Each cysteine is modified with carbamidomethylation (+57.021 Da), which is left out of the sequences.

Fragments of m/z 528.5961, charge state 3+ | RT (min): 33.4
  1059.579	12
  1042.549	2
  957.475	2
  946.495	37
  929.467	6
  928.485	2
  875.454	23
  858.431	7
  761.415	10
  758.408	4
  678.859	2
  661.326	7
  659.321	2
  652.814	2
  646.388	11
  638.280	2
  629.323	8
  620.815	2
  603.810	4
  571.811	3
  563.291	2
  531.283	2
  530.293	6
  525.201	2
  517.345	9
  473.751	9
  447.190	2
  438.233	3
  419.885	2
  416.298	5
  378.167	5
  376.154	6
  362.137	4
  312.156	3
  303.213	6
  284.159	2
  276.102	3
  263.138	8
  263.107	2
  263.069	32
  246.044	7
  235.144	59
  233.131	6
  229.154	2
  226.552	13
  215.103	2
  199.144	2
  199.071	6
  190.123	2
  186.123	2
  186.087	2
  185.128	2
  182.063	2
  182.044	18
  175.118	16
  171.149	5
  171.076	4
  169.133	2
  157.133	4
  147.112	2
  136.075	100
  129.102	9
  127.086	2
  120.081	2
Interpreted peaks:
136.075 imm. Y
157.133 internal-IA-CO
175.118 y1
185.128 internal-IA
186.087 internal-AN
215.103 internal-VD
235.144 a2
263.069 internal-DM[+15.9949]
263.138 b2
303.213 y2
362.137 internal-VDM[+15.9949]
376.154 internal-DM[+15.9949]I
378.167 b3
416.298 y3
438.233 y7++
447.190 internal-DM[+15.9949]IA
473.751 y8++
517.345 y4
525.201 b4
530.293 y9++
571.811 y10-CH4SO++
603.810 y10++
629.323 y11-CH4SO++
638.280 b5
646.388 y5
652.814 y11-NH3++
661.326 y11++
761.415 y6
858.431 y7-NH3
875.454 y7
928.485 y8-H2O
929.467 y8-NH3
946.495 y8
1042.549 y9-NH3
1059.579 y9
Top hit: YVDM[+15.9949]IANDETIKR [0.99]
Elemental formula: C67H110N18O24S; Precursor error: +0.2 ppm; Matched intensity: 79%; Bond coverage: 11 of 12; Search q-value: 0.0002; Source protein: Lysine--tRNA ligase (lysS, A0AAE6CDX0); Species: Fervidobacterium changbaicum; Precursor neutral mass: 1582.766 Da

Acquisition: The sample under study is from Fervidobacterium changbaicum. The sample: strain: CBS-1; genome: CP026721. The peptides result from digestion with trypsin. What were the spectra measured on? Orbitrap Exploris 480.